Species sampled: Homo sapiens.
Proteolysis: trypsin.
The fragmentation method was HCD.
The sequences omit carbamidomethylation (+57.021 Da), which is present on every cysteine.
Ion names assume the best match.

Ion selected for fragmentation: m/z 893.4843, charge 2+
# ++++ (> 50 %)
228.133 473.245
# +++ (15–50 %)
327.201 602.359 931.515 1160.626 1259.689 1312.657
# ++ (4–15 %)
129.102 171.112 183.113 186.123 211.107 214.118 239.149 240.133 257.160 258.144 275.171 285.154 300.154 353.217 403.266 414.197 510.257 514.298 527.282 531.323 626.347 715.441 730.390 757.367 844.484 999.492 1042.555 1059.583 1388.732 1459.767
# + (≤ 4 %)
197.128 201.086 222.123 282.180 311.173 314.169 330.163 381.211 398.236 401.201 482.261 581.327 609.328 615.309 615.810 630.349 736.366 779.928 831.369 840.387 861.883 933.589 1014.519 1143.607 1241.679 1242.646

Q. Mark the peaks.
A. 275.171 = y2, 403.266 = y3, 531.323 = y4, 602.359 = y5, 715.441 = y6, 844.484 = y7, 931.515 = y8, 1059.583 = y9, 1160.626 = y10, 1259.689 = y11, 630.349 = y11^2, 1388.732 = y12, 1459.767 = y13, 730.390 = y13^2, 779.928 = y14^2, 228.133 = b2, 327.201 = b3, 398.236 = b4, 527.282 = b5, 626.347 = b6, 129.102 = y1-18, 257.160 = y2-18, 258.144 = y2-17, 514.298 = y4-17, 1042.555 = y9-17, 1143.607 = y10-17, 1241.679 = y11-18, 211.107 = b2-17, 381.211 = b4-17, 510.257 = b5-17, 609.328 = b6-17, 171.112 = int. VA, 186.123 = int. NV-28, 201.086 = int. AE, 214.118 = int. NV, 285.154 = int. NVA, 300.154 = int. VAE, 314.169 = int. EIA, 330.163 = int. EVT, 401.201 = int. AEVT, 414.197 = int. NVAE

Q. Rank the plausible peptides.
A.
  LNVAEVTQSEIAQKQK (secure)